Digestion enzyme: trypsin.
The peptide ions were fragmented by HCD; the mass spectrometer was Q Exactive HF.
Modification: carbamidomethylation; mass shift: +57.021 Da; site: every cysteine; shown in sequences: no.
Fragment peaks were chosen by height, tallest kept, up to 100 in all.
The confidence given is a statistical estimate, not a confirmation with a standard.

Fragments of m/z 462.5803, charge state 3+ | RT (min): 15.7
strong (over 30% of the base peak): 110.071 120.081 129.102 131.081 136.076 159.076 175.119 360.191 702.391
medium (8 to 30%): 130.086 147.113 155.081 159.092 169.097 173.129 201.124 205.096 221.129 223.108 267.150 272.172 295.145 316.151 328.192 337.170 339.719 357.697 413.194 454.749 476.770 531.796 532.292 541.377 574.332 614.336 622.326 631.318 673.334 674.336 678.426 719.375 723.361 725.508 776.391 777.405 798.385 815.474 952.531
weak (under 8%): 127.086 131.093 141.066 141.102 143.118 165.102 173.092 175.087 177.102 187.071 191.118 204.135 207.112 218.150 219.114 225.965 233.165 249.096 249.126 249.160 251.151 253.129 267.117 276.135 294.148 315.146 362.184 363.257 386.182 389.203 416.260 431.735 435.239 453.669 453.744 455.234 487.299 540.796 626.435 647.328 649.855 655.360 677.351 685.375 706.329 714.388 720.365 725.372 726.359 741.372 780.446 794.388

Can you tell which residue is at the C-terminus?
Arginine (R)

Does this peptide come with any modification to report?
None to report.

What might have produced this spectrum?
SAFQHIQSAQLR 99%

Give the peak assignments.
- immonium H, 110.071
- immonium F, 120.081
- a2, 131.081
- b2-H2O, 141.066
- b2, 159.076
- y1, 175.119
- int FQH, 413.194
- y3, 416.260
- y8(2+), 476.770
- y4, 487.299
- y9-H2O(2+), 531.796
- y9-NH3(2+), 532.292
- y9(2+), 540.796
- y5, 574.332
- y10(2+), 614.336
- y11(2+), 649.855
- y6, 702.391
- b7-H2O, 794.388
- y7, 815.474
- y8, 952.531

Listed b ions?
b2.

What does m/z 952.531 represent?
The signal at m/z 952.531 is annotated y8: the last 8 residues (HIQSAQLR), charge 1+.

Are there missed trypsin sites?
None.

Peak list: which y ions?
y1, y3, y4, y5, y6, y7, y8, y9, y10 and y11.